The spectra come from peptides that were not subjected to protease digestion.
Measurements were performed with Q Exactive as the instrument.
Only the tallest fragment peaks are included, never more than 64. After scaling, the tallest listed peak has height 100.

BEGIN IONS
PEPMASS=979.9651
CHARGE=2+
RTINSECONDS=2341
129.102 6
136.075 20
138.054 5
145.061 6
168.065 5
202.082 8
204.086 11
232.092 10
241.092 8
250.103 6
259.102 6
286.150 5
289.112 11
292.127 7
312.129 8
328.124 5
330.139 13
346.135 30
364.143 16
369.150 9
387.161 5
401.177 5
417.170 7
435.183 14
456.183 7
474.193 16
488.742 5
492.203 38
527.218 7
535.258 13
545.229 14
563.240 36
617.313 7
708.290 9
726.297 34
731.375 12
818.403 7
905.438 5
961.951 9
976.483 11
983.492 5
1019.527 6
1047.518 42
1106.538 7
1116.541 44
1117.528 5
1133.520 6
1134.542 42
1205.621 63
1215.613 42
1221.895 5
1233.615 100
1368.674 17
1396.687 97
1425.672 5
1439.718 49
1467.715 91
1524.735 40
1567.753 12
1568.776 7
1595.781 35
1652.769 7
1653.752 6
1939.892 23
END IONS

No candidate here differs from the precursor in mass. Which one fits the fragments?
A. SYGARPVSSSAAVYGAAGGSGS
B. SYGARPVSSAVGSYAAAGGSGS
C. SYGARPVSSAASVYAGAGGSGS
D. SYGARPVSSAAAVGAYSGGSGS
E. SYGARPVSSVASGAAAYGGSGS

C, SYGARPVSSAASVYAGAGGSGS.

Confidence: secure, 99%
Ion assignments: 136.075 immonium Y, 145.061 y2-H2O, 202.082 GGS internal, 232.092 y3-H2O, 250.103 y3, 259.102 GGSG internal, 289.112 y4-H2O, 292.127 YGA internal, 346.135 y5-H2O, 364.143 y5, 417.170 y6-H2O, 435.183 y6, 474.193 y7-H2O, 492.203 y7, 535.258 b5, 545.229 y8-H2O, 563.240 y8, 617.313 b13++, 708.290 y9-H2O, 726.297 y9, 731.375 b7, 818.403 b8, 905.438 b9, 976.483 b10, 1019.527 a11, 1047.518 b11, 1116.541 b12-H2O, 1117.528 b12-NH3, 1134.542 b12, 1205.621 a13, 1215.613 b13-H2O, 1233.615 b13, 1396.687 b14, 1439.718 a15, 1467.715 b15, 1524.735 b16, 1595.781 b17